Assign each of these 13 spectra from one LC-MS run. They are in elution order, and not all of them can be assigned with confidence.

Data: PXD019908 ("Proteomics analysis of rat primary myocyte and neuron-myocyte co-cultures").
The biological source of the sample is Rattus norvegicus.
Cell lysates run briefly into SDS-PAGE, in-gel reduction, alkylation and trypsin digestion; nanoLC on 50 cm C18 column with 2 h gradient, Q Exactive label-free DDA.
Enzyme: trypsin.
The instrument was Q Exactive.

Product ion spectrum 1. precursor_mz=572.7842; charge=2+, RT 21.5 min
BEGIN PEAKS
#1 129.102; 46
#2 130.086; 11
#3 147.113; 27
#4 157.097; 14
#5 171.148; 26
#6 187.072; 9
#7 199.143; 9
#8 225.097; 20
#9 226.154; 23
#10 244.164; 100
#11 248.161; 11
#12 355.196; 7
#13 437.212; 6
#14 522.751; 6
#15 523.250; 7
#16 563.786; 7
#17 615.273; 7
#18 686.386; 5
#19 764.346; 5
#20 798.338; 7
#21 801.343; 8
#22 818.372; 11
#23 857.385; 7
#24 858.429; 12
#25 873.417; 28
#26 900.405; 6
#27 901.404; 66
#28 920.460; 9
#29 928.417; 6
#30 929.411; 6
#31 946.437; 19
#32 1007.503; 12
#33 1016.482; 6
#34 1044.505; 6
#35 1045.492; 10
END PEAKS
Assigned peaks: 244.164 [y2]; 901.404 [b9 M+1]; 129.102 [a2]; 147.113 [y1]; 226.154 [y2-18]; 157.097 [b2]; 858.429 [y8]; 130.086 [y1-17]; 187.072 [int(GE)]; 355.196 [y3-18]; 523.250 [y10^2 M+1]; 1044.505 [y10]; 900.405 [b9]; 522.751 [y10^2]; 686.386 [y6]
Top candidate: VGEGDGQKEPK picked at isotope +1
Conf.: 99%
Matched intensity: 61% | Bonds covered: 6 of 10 | Residues the ladder does not order: G4-D5, G6-E9

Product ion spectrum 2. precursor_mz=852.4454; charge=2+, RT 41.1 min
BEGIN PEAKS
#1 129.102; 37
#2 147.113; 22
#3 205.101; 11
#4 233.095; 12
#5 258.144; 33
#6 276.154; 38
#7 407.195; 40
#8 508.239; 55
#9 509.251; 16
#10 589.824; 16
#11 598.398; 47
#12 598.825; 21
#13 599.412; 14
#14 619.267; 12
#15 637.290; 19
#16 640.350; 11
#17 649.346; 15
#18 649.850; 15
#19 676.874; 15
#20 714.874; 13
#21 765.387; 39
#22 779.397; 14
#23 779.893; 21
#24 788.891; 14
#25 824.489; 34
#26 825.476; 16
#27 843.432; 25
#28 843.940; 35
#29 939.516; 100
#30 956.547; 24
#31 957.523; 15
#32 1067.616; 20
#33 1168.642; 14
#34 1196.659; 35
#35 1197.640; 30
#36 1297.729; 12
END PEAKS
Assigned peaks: 939.516 [b9]; 508.239 [y4]; 598.398 [b6]; 407.195 [y3]; 765.387 [y6]; 276.154 [y2]; 129.102 [y1-18]; 843.940 [precursor-17^2]; 1196.659 [b11]; 824.489 [b8]; 258.144 [y2-18]; 843.432 [precursor-18^2]; 147.113 [y1]; 598.825 [b11^2]; 779.893 [b14^2 M+1]; 1067.616 [b10]; 637.290 [y5]; 589.824 [b11-18^2]; 649.850 [b12^2 M+1]; 649.346 [b12^2]; 779.397 [b14^2]; 714.874 [b13^2]; 233.095 [int(TM)]; 619.267 [y5-18]; 205.101 [int(TM-28)]; 640.350 [b12-18^2]
Top candidate: LGGK[Trimethyl]LSPEDKETMEK
Conf.: 80%

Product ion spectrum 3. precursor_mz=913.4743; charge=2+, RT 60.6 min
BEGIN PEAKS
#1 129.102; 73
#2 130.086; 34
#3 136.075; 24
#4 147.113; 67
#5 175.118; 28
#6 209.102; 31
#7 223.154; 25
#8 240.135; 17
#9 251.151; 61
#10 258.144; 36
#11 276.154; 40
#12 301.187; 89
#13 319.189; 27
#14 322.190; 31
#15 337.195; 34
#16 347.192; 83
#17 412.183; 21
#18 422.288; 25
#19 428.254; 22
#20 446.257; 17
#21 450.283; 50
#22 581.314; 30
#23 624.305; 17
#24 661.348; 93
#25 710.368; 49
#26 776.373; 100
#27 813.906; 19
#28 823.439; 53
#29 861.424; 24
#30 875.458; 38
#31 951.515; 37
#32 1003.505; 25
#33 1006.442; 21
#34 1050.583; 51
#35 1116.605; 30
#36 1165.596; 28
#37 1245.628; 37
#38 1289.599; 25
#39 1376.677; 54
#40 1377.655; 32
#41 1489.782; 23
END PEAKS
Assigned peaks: 776.373 [y8]; 661.348 [y7]; 347.192 [y3]; 129.102 [y1-18]; 147.113 [y1]; 251.151 [int(HL)]; 1376.677 [y13]; 823.439 [b7]; 1050.583 [b9]; 450.283 [b4]; 710.368 [b6]; 276.154 [y2]; 875.458 [y9]; 951.515 [b8]; 1245.628 [y12]; 258.144 [y2-18]; 130.086 [y1-17]; 337.195 [b3]; 322.190 [int(AHL)]; 209.102 [int(AH)]; 581.314 [b5]; 1116.605 [y11]; 1165.596 [b10]; 319.189 [b3-18]; 422.288 [a4]; 1003.505 [y10]; 223.154 [int(HL-28)]; 1489.782 [y14]; 428.254 [y4-18]; 813.906 [y15^2]; 446.257 [y4]
Top candidate: KAHLMEIQVN[Deamidated]GGTVAEK
Conf.: 99%
Precursor error: -3.5 ppm | Matched intensity: 82% | Bonds covered: 13 of 16 | Source protein: Large ribosomal subunit protein uL3 (Rpl3, P21531) | Residues the ladder does not order: K1-A2, G11-T13

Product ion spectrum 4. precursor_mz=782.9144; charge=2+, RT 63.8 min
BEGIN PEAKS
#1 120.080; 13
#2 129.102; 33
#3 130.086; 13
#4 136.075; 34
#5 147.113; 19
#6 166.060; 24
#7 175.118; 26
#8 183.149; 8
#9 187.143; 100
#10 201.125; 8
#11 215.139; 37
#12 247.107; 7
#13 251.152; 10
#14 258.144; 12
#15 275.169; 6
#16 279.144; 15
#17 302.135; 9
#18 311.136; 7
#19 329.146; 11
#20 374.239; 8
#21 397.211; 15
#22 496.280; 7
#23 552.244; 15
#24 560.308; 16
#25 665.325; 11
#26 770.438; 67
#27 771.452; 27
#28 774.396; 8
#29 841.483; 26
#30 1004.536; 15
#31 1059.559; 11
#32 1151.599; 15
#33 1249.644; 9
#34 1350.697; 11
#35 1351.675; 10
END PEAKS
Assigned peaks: 187.143 [a2]; 770.438 [y7]; 215.139 [b2]; 136.075 [immonium Y]; 129.102 [y1-18]; 841.483 [y8]; 147.113 [y1]; 560.308 [y5]; 1004.536 [y9]; 397.211 [int(PIGE)]; 130.086 [y1-17]; 258.144 [y2-17]; 1350.697 [y13]; 1249.644 [y12]; 774.396 [precursor-17^2]; 374.239 [y3]; 275.169 [y2]
Top candidate: TITGSTYAPIGEVQK
Conf.: 99%
Precursor error: -0.1 ppm | Matched intensity: 65% | Bonds covered: 9 of 14 | Specificity: one end was not made by the enzyme | Residues the ladder does not order: T1-I2, G4-T6, P9-I10, G11-E12

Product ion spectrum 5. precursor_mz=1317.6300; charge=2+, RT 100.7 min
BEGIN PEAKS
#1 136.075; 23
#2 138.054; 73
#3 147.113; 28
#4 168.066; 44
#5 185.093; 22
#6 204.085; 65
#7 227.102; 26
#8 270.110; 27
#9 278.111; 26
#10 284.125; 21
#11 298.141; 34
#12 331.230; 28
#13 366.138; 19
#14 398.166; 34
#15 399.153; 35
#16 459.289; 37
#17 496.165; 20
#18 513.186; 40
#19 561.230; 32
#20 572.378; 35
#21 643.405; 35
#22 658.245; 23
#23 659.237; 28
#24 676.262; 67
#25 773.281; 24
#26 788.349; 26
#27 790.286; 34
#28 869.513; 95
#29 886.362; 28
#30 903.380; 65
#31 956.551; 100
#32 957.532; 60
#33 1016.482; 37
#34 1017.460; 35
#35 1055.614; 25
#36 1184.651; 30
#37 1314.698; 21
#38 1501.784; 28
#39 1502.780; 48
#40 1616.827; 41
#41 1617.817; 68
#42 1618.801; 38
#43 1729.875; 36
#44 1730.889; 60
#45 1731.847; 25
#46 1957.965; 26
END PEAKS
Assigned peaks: 956.551 [y9]; 869.513 [y8]; 1617.817 [y15 M+1]; 676.262 [b6]; 903.380 [b8]; 1730.889 [y16 M+1]; 1502.780 [y14 M+1]; 1616.827 [y15]; 513.186 [b5]; 459.289 [y4]; 1016.482 [b9]; 1729.875 [y16]; 643.405 [y6]; 572.378 [y5]; 399.153 [b4]; 398.166 [int(PGEN)]; 298.141 [int(PEA)]; 790.286 [b7]; 561.230 [int(PGENY)]; 1184.651 [y11]; 147.113 [y1]; 659.237 [b6-17]; 886.362 [b8-17]; 1501.784 [y14]; 331.230 [y3]; 270.110 [b3]; 227.102 [int(PE)]; 1055.614 [y10]; 773.281 [b7-17]; 658.245 [b6-18]; 136.075 [immonium Y]; 185.093 [a2]; 284.125 [int(PGE)]; 496.165 [b5-17]
Top candidate: DPGENYNLLDSTEEVSPEALQALK picked at isotope +2
Conf.: 98%
Matched intensity: 74% | Bonds covered: 17 of 23 | Source protein: Arylsulfatase A (Arsa, F7FF93) | Residues the ladder does not order: D1-G3, S11-E13, P17-E18, A22-L23

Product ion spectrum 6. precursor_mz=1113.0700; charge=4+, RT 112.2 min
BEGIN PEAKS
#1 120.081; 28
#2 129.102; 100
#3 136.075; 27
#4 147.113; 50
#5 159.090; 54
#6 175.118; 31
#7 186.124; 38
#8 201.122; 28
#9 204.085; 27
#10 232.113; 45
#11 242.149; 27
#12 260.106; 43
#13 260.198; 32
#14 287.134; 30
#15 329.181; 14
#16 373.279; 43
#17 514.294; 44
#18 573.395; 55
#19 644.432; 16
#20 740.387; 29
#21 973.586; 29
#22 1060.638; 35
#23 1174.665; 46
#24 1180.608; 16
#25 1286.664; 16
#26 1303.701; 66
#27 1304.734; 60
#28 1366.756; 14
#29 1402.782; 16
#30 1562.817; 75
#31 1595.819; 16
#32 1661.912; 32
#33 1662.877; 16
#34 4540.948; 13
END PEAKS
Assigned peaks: 129.102 [y1-18]; 1562.817 [y14]; 1303.701 [y12]; 573.395 [y5]; 159.090 [immonium W]; 147.113 [y1]; 1174.665 [y11]; 232.113 [int(VC[Carbamidomethyl]-28)]; 514.294 [b6]; 373.279 [y3]; 260.106 [int(VC[Carbamidomethyl])]; 186.124 [int(GK)]; 1060.638 [y10]; 260.198 [y2]; 287.134 [int(TNA)]; 973.586 [y9]; 740.387 [b8]; 201.122 [int(IS)]; 136.075 [immonium Y]; 242.149 [b3]; 644.432 [y6]; 1180.608 [b12]; 1286.664 [y12-17]; 1402.782 [y13]; 329.181 [b4]
Top candidate: AGISGKPEPTIEWYKDDKELQTNALVC[Carbamidomethyl]VENSTDLASILIK picked at isotope +3
Conf.: 50%
Other contenders: AGISGKPEPTIEWYKDDKELQTN[Deamidated]ALVC[Carbamidomethyl]VENSTDLASILIK picked at isotope +2 (confidence 30%); AGISGKPEPTIEWYKDDKELQ[Deamidated]TNALVC[Carbamidomethyl]VENSTDLASILIK picked at isotope +2 (confidence 5%)
A deamidated peptide is hard to tell from a heavier isotope of the unmodified one.
Source protein: Titin (Ttn, A0A8I5ZUN3)

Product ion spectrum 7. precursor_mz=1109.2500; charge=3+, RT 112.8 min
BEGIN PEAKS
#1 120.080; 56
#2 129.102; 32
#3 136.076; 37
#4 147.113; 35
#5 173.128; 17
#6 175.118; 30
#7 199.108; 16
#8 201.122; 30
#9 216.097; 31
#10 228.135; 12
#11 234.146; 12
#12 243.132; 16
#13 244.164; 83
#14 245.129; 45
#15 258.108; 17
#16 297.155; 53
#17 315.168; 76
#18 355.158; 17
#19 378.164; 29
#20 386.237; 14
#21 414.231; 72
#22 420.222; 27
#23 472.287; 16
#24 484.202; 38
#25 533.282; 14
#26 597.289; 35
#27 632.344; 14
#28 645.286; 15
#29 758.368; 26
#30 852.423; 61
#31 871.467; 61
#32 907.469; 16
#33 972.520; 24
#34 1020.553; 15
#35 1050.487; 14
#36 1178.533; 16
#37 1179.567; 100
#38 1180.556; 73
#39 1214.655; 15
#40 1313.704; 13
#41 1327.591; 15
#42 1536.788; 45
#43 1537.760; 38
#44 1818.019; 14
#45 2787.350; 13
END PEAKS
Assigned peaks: 1179.567 [y10]; 315.168 [b3]; 414.231 [b4]; 852.423 [y7]; 120.080 [immonium F]; 297.155 [b3-18]; 245.129 [int(PF)]; 1536.788 [y13]; 136.076 [immonium Y]; 597.289 [int(PTEPTA)]; 147.113 [y1]; 129.102 [y1-18]; 216.097 [int(TN)]; 201.122 [b2]; 420.222 [y3]; 173.128 [a2]; 199.108 [int(PT)]; 386.237 [a4]; 533.282 [int(PAVHQ)]; 234.146 [y2]; 228.135 [int(VQ)]
Top candidate: VTNVVQQLPAVHQVFQPFLPTEPTAYWSK picked at isotope +1
Conf.: 80%

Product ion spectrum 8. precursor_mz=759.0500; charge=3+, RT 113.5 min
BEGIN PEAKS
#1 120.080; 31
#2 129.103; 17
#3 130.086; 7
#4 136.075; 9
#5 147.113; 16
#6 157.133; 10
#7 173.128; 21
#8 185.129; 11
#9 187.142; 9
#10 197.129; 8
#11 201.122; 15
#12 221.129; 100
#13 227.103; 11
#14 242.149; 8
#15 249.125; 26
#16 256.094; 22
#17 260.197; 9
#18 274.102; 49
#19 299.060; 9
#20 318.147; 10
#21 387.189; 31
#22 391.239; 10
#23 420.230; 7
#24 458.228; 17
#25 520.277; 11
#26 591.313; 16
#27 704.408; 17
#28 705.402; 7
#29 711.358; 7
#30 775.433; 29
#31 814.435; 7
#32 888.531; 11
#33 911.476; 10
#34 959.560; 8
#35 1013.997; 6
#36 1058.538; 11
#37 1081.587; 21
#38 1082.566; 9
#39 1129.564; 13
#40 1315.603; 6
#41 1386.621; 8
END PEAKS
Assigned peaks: 221.129 [a2]; 120.080 [immonium F]; 775.433 [y7]; 249.125 [b2]; 173.128 [int(SL-28)]; 129.103 [y1-18]; 704.408 [y6]; 147.113 [y1]; 591.313 [y5]; 201.122 [int(SL)]; 185.129 [int(LA)]; 520.277 [b5]; 888.531 [y8]; 391.239 [y3]; 157.133 [int(LA-28)]; 318.147 [b3-18]; 260.197 [y2]; 1386.621 [b14]; 959.560 [y9]; 130.086 [y1-17]; 1315.603 [b13]
Top candidate: TFSLANTHADDAAAIAIAEMLK picked at isotope +1
Conf.: 90%
Matched intensity: 59% | Bonds covered: 10 of 21 | Source protein: Leiomodin-2 (Lmod2, A1A5Q0) | Residues the ladder does not order: T1-F2, S3-A5, N6-A13, A18-E19

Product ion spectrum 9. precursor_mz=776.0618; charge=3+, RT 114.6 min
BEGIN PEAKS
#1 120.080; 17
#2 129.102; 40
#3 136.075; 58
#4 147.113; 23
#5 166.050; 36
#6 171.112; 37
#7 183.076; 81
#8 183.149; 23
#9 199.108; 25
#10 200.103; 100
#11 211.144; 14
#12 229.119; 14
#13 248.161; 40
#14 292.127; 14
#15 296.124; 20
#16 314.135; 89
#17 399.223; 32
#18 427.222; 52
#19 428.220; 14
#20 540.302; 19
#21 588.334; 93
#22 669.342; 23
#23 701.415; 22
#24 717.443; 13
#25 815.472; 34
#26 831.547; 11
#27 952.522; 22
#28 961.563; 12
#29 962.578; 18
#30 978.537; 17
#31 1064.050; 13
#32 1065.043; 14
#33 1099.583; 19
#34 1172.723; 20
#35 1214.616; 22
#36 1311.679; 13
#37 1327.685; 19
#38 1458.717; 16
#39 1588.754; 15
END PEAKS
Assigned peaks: 200.103 [b2]; 588.334 [y6]; 314.135 [int(PTD)]; 183.076 [b2-17]; 427.222 [int(PTDL)]; 248.161 [y2]; 129.102 [y1-18]; 171.112 [int(PT-28)]; 815.472 [y8]; 399.223 [y8-18^2]; 199.108 [int(PT)]; 669.342 [int(PTDLLE)]; 147.113 [y1]; 183.149 [int(LP-28)]; 701.415 [y7]; 1214.616 [y11]; 952.522 [y9]; 296.124 [int(PTD-18)]; 1099.583 [y10]; 540.302 [int(PTDLL)]; 1327.685 [y12]; 120.080 [immonium F]; 1458.717 [y13]; 229.119 [int(DL)]; 211.144 [int(LP)]; 1064.050 [y19^2]
Top candidate: AQPTDLLEMLDFHNLPSGVTK
Conf.: 99%
Precursor error: -1.7 ppm | Matched intensity: 78% | Bonds covered: 11 of 20 | Source protein: Collagen alpha-1(V) chain (Col5a1, Q9JI03) | Specificity: one end was not made by the enzyme | Residues the ladder does not order: A1-Q2, P3-E8, P16-V19

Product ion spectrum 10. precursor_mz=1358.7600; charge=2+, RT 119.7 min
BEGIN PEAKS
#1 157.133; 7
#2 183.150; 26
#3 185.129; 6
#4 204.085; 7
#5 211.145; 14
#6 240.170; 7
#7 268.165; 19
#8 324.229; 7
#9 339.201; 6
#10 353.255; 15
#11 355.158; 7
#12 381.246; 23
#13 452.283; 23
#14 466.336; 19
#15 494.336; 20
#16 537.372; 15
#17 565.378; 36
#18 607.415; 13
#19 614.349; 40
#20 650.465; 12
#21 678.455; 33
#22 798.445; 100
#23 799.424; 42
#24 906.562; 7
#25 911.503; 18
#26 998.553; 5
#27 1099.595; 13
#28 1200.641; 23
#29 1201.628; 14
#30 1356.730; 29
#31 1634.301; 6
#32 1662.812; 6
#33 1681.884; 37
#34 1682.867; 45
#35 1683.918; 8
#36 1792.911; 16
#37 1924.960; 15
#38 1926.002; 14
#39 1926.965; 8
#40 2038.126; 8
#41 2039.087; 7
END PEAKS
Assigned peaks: 798.445 [y7]; 614.349 [y5]; 1681.884 [y16]; 565.378 [b6]; 678.455 [b7]; 1356.730 [y13]; 183.150 [int(PI-28)]; 381.246 [int(ILGP)]; 1200.641 [y11]; 452.283 [b5]; 268.165 [int(LGP)]; 911.503 [y8]; 1792.911 [y17-17]; 537.372 [a6]; 1924.960 [y18]; 211.145 [int(PI)]; 1099.595 [y10]; 355.158 [int(PEQ)]; 906.562 [b9]; 324.229 [int(PIL)]; 157.133 [a2]; 339.201 [int(QPL)]; 185.129 [b2]; 998.553 [y9]
Top candidate: AILGPILLDQPLDGVTTSLPSPEQLK picked at isotope +1
Conf.: 99%
Matched intensity: 68% | Bonds covered: 14 of 25 | Source protein: 1-phosphatidylinositol 4,5-bisphosphate phosphodiesterase delta-1 (Plcd1, P10688) | Residues the ladder does not order: A1-I2, L3-P5, P11-D13, G14-V15, P20-S21, P22-K26

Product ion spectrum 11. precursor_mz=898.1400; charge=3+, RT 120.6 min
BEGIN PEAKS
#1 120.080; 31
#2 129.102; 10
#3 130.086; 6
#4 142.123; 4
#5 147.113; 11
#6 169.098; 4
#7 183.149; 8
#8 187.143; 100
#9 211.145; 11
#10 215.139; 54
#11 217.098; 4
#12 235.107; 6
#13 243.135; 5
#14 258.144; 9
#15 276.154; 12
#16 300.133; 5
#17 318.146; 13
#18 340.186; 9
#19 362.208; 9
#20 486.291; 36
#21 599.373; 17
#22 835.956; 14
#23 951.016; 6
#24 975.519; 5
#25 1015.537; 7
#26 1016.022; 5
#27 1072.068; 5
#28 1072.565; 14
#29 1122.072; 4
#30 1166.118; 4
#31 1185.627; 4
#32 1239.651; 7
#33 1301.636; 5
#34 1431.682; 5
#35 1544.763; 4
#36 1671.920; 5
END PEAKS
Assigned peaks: 187.143 [a2]; 215.139 [b2]; 486.291 [y4]; 120.080 [immonium F]; 599.373 [y5]; 835.956 [y15^2]; 276.154 [y2]; 147.113 [y1]; 211.145 [int(PL)]; 129.102 [y1-18]; 340.186 [int(PLE)]; 258.144 [y2-18]; 362.208 [b3]; 183.149 [int(PL-28)]; 235.107 [int(FS)]; 130.086 [y1-17]; 243.135 [int(LE)]; 1122.072 [y20^2]; 217.098 [int(FS-18)]
Top candidate: TIFSTLENDPLFARPFGADLPLEK picked at isotope +1
Conf.: 85%
Matched intensity: 78% | Bonds covered: 8 of 23 | Source protein: Peroxisomal acyl-coenzyme A oxidase 3 (Acox3, Q63448) | Residues the ladder does not order: T1-I2, T5-D9, P10-D19, P21-L22

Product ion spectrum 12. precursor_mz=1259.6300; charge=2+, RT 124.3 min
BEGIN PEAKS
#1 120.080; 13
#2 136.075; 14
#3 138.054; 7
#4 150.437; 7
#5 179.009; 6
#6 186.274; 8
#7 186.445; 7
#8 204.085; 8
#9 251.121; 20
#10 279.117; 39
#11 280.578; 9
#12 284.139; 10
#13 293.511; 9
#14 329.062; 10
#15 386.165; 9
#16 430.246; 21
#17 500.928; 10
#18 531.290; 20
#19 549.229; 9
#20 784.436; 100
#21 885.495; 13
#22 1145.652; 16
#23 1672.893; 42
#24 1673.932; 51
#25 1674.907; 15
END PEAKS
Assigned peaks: 784.436 [y7]; 1672.893 [y15]; 279.117 [b2]; 430.246 [y3]; 251.121 [a2]; 531.290 [y4]; 1145.652 [y10]; 136.075 [immonium Y]; 120.080 [immonium F]; 885.495 [y8]; 284.139 [int(PW)]
Top candidate: MFYSSTGAPISVMFLTPGVTPWK picked at isotope +1
Conf.: 90%
Matched intensity: 65% | Bonds covered: 7 of 22 | Source protein: Acid sphingomyelinase-like phosphodiesterase (Smpdl3b, Q4V7D9) | Residues the ladder does not order: M1-F2, Y3-A8, P9-M13, F14-L15, P17-V19, P21-K23

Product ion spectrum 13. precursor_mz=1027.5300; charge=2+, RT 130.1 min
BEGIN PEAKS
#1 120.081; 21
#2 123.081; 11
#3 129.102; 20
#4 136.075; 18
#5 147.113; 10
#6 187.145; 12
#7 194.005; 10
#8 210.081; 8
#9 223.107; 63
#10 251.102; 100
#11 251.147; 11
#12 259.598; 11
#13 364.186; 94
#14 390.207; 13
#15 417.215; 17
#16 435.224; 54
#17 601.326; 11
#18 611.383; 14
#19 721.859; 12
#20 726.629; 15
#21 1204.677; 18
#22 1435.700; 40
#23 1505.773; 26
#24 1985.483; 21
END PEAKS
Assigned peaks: 251.102 [b2]; 364.186 [b3]; 223.107 [a2]; 435.224 [b4]; 1505.773 [y13]; 120.081 [immonium F]; 129.102 [y1-18]; 136.075 [immonium Y]; 417.215 [b4-18]; 611.383 [y5]; 601.326 [b6-18]; 147.113 [y1]
Top candidate: SYLALATETVDMFHLLTK picked at isotope +1
Conf.: 90%
Matched intensity: 71% | Bonds covered: 6 of 17 | Source protein: Ubiquitin conjugation factor E4 (Ube4b, A0A8I6GAW9) | Residues the ladder does not order: S1-Y2, A6-F13, H14-T17